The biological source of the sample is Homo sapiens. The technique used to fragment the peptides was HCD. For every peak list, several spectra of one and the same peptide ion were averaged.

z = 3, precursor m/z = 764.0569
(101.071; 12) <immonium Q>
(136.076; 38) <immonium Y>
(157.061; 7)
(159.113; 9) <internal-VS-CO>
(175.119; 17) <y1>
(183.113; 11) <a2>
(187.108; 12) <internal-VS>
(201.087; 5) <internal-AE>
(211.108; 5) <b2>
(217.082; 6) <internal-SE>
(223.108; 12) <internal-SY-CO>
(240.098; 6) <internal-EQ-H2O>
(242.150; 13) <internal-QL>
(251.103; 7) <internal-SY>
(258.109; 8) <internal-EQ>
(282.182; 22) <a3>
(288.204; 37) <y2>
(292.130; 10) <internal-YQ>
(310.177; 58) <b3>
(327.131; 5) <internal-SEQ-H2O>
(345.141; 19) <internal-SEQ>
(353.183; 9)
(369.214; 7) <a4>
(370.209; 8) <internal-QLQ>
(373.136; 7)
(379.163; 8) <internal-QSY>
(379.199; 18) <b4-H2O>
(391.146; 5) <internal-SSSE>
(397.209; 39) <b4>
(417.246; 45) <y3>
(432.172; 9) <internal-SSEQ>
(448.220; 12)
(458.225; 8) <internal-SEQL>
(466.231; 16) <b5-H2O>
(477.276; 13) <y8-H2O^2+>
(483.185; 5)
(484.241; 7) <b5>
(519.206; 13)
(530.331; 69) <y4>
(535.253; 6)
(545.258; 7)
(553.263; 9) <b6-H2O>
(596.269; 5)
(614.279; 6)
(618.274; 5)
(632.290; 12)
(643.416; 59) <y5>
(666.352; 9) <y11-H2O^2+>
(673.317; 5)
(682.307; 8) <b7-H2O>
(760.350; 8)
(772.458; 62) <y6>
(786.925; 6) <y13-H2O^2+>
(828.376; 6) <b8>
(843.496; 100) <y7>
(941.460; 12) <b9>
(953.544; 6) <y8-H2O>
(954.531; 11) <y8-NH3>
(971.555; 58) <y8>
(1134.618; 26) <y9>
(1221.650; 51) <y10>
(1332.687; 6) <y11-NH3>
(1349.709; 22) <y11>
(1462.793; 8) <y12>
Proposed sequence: Q[Gln->pyro-Glu]VVSSSEQLQSYQAEIIELR
Conf.: confident
Elemental formula: C99H160N26O36
Monoisotopic mass: 2289.1489 Da
Explained intensity: 91%
Order not fixed by the main ion series: Q1-V2, S6-Q8